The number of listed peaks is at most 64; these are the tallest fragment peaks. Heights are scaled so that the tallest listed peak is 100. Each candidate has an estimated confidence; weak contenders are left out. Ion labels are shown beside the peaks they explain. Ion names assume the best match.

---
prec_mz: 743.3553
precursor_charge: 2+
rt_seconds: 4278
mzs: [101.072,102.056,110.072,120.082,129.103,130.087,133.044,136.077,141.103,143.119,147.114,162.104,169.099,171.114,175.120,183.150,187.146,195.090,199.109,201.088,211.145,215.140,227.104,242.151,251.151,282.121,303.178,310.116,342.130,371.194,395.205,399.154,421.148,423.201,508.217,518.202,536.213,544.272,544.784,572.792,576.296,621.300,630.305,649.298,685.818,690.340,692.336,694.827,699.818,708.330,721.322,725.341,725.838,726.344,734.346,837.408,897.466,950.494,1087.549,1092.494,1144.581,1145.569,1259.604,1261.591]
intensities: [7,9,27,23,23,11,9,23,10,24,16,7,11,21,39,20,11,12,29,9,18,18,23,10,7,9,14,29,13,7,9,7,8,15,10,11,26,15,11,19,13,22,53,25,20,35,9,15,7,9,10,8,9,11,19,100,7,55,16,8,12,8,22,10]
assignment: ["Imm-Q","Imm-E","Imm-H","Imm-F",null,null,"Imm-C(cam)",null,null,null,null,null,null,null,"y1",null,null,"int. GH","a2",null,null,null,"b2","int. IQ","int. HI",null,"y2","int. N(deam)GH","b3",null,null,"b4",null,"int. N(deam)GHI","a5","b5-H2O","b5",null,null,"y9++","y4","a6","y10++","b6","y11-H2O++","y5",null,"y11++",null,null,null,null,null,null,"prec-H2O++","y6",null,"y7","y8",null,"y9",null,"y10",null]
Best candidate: PEN(deam)GHIFNC(cam)IQR
Confidence in the match: almost certain, 99%
Calculated mass: 1484.6830 Da | Explained intensity: 67% | Backbone bonds with an ion: 10 of 11 | Taxon: Homo sapiens | Order not fixed by the main ion series: C9-I10

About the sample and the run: The sample originates from Homo sapiens. Conditions of this sample: method: Q Exactive, LC-MS/MS. The data were collected using HCD fragmentation.